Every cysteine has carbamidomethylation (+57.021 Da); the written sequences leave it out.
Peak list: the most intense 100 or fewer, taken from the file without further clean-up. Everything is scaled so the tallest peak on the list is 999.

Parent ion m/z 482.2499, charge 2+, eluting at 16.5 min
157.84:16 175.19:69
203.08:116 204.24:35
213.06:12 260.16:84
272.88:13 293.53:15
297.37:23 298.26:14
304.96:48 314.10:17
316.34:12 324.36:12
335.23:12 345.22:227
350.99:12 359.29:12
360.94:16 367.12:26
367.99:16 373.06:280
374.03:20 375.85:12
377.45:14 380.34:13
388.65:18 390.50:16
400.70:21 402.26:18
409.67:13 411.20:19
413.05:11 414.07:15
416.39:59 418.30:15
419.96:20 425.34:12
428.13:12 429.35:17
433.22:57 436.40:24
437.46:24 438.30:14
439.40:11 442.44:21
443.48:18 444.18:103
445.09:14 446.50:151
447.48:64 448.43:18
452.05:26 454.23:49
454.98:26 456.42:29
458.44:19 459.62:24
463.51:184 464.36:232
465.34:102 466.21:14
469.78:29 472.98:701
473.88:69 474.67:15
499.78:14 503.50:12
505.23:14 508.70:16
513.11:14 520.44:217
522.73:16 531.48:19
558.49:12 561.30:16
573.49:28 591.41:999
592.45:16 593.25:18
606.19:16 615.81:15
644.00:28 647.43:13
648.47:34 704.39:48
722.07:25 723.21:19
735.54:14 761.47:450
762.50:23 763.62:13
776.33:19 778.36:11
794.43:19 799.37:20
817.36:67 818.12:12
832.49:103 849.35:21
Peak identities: 175.19: a2, 203.08: b2, 260.16: b3, 345.22: a4, 373.06: b4, 374.03: b4+i, 433.22: y4, 444.18: b5, 445.09: b5+i, 472.98: parent-18^2, 520.44: y5, 591.41: y6, 592.45: y6+i, 704.39: y7, 761.47: y8, 762.50: y8+i, 817.36: b9, 832.49: y9
Rank 1: MAGIASSAQK (prob. 99%)
Modified residues: none; Chemical formula: C39H70N12O14S; Matched intensity: 62%; Backbone bonds with an ion: 7 of 9; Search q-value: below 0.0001

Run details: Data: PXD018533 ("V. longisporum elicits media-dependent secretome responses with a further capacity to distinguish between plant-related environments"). The sample was obtained from Verticillium longisporum. Sample details: strain: Vl43; material: culture supernatant (exoproteome); medium: simulated xylem medium; time: 4 days in test medium after 4 days pre-culture. Peptides were generated by digestion with trypsin. For these measurements the instrument was LTQ Orbitrap Velos and fragmentation was done by CID. Fragment masses are of low resolution, good to about 0.5 m/z.